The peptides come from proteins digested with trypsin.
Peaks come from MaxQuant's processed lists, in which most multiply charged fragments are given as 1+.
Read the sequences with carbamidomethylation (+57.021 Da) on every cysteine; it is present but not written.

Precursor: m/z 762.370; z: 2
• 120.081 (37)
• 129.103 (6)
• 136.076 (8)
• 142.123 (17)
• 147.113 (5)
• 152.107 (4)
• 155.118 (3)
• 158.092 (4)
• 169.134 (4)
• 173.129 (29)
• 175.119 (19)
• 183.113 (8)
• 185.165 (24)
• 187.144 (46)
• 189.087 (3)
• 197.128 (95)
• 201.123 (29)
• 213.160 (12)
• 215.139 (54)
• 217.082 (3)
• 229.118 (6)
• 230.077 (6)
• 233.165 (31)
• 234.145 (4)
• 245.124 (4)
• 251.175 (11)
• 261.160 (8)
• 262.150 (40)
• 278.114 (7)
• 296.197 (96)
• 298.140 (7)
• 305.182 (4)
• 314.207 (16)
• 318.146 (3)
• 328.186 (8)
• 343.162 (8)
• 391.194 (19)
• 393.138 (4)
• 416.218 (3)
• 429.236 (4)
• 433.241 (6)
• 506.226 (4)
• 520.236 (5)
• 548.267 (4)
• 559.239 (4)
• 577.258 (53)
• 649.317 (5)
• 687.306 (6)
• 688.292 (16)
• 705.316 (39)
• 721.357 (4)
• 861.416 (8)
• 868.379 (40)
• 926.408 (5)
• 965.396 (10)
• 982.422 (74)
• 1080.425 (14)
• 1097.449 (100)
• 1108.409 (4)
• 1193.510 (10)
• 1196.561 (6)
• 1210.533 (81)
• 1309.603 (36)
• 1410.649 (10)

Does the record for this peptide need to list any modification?
Nope.

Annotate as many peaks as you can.
y1 (175.119); y2 (262.150); y3 (391.194); y4 (520.236); y5 (577.258); y6 (705.316); y7 (868.379); y8 (982.422); y9 (1097.449); y10 (1210.533); y11 (1309.603); y12 (1410.649); b2 (215.139); b3 (314.207); y1-NH3 (158.092); y2-NH3 (245.124); y6-H2O (687.306); y6-NH3 (688.292); y8-NH3 (965.396); y9-NH3 (1080.425); y10-NH3 (1193.510); b2-H2O (197.128); b3-H2O (296.197); a2 (187.144); internal TV-CO (173.129); internal TV-H2O (183.113); internal VL-CO (185.165); internal ES-CO (189.087); internal TV (201.123); internal VL (213.160); internal ES (217.082); internal LD (229.118); internal DN (230.077); internal NY (278.114); internal VLD (328.186); internal LDN (343.162); internal DNY (393.138); internal TVLD (429.236); internal LDNY (506.226); Y immonium (136.076)

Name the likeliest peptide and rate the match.
  ITVLDNYQGEESR [0.99]

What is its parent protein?
NFX1-type zinc finger-containing protein 1 isoform X1 (LOC118268862, A0A9R0EJV6, Spodoptera frugiperda), residues 1130 to 1142; it is shared, with other genes numbering 1.

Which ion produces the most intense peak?
Ion y9 is the peak at m/z 1097.449: the last 9 residues (DNYQGEESR), charge 1+.